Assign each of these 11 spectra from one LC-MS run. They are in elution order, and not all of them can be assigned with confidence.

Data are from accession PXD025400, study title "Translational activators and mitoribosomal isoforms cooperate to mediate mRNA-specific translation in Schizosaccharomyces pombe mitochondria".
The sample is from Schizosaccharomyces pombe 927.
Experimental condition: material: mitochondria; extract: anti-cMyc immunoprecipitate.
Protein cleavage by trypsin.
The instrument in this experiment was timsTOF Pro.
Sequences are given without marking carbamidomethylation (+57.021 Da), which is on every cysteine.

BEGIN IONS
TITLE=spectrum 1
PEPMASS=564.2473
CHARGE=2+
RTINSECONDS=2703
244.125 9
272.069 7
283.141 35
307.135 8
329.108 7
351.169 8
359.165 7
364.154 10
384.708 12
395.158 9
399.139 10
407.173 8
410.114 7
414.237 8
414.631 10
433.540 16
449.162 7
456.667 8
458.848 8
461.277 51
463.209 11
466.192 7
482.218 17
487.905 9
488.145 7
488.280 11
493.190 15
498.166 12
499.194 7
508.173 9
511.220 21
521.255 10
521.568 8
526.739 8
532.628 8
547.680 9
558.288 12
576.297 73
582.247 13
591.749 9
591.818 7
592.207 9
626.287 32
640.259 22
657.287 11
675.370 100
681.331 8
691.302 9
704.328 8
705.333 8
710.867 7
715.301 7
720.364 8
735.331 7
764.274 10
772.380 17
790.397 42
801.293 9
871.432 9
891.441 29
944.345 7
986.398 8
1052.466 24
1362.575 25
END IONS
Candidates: unknown

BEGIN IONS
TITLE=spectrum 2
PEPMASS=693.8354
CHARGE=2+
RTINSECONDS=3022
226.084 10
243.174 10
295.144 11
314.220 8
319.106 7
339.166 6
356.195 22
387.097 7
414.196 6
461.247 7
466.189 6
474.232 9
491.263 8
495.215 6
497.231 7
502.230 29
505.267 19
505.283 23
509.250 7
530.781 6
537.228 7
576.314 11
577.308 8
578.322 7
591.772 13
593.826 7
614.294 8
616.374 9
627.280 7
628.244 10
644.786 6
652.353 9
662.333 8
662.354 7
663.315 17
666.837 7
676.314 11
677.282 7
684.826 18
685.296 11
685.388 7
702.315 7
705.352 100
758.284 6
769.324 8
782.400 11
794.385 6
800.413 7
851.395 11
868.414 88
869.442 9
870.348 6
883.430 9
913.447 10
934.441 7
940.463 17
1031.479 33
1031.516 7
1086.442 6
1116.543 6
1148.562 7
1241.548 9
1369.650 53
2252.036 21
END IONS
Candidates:
1. QNLYYEATGTAR (strong, 90%)
Labelled peaks: {"705.352": "y(7)", "868.414": "y(8)", "1031.479": "y(9)", "502.230": "b(4)-17", "356.195": "b(3)", "505.267": "y(5)", "684.826": "prec-18^2", "851.395": "y(8)-17", "576.314": "y(6)", "226.084": "b(2)-17", "339.166": "b(3)-17"}

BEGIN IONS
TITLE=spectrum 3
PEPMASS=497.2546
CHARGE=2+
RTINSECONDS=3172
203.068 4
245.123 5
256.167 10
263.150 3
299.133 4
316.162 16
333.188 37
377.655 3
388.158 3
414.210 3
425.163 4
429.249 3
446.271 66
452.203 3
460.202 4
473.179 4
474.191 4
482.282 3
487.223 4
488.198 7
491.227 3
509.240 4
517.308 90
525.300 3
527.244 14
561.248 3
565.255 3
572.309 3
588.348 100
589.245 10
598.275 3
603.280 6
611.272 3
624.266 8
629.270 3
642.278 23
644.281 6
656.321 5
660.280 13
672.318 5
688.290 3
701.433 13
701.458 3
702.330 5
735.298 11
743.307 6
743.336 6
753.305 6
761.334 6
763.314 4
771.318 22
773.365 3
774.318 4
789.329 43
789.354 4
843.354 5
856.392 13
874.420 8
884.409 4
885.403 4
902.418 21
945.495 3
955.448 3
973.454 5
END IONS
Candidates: unassigned

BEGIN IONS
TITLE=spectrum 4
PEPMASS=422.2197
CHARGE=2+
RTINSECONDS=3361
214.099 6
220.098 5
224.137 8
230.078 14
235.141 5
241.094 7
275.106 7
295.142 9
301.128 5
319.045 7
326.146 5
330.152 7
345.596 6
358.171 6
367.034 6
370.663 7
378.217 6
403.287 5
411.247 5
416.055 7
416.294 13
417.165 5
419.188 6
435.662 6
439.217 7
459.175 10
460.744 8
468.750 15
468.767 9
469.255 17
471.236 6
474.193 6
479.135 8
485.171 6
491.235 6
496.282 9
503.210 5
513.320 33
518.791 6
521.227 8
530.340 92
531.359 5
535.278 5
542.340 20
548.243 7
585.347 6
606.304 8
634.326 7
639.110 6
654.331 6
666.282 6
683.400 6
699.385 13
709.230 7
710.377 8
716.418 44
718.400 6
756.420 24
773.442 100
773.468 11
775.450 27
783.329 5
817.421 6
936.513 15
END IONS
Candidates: none found

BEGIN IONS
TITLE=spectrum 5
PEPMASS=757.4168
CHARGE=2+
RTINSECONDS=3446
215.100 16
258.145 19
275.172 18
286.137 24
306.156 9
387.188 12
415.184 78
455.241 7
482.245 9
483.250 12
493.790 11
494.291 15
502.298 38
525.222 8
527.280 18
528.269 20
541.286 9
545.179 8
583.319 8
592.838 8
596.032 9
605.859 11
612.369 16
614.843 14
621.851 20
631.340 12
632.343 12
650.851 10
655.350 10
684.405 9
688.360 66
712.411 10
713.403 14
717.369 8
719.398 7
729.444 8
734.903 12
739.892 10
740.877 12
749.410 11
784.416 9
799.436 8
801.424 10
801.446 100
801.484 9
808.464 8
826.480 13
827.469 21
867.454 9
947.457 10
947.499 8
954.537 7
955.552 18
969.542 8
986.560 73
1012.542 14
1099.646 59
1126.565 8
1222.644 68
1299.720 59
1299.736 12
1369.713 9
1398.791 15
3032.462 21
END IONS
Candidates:
1. LGDIKINEEVQQK (weak, 45%)
Labelled peaks: {"1222.644": "b(11)-17", "502.298": "y(4)", "286.137": "b(3)", "258.145": "a(3)", "275.172": "y(2)", "1012.542": "b(9)", "614.843": "y(10)^2", "631.340": "y(5)"}

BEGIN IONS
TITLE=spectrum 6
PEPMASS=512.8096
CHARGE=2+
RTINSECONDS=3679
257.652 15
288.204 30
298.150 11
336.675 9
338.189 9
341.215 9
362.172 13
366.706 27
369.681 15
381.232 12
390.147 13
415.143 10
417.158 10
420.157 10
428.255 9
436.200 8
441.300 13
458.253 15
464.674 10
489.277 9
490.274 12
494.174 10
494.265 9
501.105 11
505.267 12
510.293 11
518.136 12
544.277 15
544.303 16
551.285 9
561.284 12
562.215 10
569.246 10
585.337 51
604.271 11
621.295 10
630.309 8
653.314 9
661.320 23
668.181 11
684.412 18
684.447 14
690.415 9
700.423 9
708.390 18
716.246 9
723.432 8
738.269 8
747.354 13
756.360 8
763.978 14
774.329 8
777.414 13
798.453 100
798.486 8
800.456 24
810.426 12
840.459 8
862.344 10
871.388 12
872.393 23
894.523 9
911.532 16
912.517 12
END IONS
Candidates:
1. IINVAPELR (very strong, 99%)
Labelled peaks: {"798.453": "y(7)", "585.337": "y(5)", "288.204": "y(2)", "684.412": "y(6)", "911.532": "y(8)", "257.652": "y(4)^2", "341.215": "b(3)"}

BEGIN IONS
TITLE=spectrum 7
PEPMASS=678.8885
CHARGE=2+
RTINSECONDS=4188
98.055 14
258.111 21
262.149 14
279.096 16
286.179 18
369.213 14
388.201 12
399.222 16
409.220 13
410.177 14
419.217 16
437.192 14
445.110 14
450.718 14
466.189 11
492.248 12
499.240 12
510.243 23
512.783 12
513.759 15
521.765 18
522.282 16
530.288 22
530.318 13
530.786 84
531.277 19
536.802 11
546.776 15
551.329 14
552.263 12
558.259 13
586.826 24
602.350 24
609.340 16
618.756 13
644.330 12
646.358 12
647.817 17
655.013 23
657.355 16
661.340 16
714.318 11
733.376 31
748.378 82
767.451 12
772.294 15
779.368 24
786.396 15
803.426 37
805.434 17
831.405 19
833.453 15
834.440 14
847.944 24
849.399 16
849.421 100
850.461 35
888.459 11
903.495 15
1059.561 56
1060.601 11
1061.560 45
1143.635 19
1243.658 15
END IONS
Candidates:
1. LAIPITSQQMVR (strong, 90%)
Labelled peaks: {"849.421": "y(7)", "748.378": "y(6)", "1059.561": "y(9)", "586.826": "y(10)^2", "530.288": "y(9)^2", "831.405": "y(7)-18", "521.765": "y(9)-17^2", "399.222": "int PITS", "661.340": "y(5)", "388.201": "y(3)-17", "644.330": "y(5)-17"}

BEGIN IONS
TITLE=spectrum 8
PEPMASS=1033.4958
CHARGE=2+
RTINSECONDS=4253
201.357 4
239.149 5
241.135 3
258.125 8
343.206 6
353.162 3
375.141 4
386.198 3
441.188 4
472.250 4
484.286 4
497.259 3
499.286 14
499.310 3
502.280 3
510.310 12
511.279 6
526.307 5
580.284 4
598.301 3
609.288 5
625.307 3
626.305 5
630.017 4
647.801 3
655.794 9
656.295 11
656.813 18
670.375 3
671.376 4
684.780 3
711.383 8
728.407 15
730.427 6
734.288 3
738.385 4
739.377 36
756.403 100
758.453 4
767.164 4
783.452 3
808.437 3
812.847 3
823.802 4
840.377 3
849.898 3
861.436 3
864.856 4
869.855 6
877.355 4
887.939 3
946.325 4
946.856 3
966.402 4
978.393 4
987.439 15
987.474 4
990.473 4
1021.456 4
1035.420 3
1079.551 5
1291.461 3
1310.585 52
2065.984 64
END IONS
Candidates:
1. AWLASNLPPEPSSEDEPAR (strong, 90%)
Labelled peaks: {"756.403": "b(7)", "2065.984": "prec", "1310.585": "y(12)", "739.377": "b(7)-17", "728.407": "a(7)", "987.439": "y(9)", "656.295": "y(12)^2 iso1", "655.794": "y(12)^2", "258.125": "b(2)", "343.206": "y(3)", "1079.551": "b(10)", "738.385": "b(7)-18", "472.250": "y(4)", "625.307": "b(6)-18"}

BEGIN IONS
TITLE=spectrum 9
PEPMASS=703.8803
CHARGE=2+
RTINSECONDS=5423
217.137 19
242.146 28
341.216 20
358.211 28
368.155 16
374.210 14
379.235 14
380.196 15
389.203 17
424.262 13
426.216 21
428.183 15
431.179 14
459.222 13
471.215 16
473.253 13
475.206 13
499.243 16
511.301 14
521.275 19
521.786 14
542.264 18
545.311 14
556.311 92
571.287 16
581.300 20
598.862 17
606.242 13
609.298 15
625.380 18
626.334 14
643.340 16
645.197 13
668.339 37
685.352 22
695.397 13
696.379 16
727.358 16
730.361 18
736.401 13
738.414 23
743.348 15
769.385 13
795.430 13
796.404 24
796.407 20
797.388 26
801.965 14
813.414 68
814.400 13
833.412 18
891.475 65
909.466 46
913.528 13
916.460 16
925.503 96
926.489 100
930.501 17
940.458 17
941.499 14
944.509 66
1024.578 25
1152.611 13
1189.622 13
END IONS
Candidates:
1. LQVNTSTSLPFIS (strong, 90%)
Labelled peaks: {"926.489": "b(9)-18", "556.311": "b(5)", "813.414": "b(8)-18", "944.509": "b(9)", "358.211": "int LPF", "242.146": "b(2)", "341.216": "b(3)", "389.203": "int STSL", "727.358": "b(7)-17", "643.340": "b(6)", "814.400": "b(8)-17"}

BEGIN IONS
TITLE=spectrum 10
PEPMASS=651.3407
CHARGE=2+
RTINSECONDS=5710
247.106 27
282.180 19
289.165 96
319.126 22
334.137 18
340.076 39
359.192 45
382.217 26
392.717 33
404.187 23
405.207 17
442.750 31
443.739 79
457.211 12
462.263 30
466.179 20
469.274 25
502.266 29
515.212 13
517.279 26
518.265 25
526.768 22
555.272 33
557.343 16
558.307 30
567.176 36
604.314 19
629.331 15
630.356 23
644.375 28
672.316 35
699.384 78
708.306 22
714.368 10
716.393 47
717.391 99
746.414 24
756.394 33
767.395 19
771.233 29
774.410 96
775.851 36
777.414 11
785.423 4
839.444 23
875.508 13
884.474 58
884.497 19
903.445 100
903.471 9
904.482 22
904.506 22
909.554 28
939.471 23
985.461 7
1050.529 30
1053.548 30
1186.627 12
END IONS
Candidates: unassigned

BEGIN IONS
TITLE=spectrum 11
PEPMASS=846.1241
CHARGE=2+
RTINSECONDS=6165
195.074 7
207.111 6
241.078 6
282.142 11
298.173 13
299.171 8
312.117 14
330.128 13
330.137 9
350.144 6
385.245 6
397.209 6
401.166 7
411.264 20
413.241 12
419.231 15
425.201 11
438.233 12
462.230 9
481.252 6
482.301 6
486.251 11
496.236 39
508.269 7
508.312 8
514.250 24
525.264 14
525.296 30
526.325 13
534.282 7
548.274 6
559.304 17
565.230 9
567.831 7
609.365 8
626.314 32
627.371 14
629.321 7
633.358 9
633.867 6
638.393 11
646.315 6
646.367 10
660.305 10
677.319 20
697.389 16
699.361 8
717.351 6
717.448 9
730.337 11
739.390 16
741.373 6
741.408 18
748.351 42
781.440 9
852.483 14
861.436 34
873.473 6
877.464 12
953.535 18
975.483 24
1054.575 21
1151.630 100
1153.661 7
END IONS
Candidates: unassigned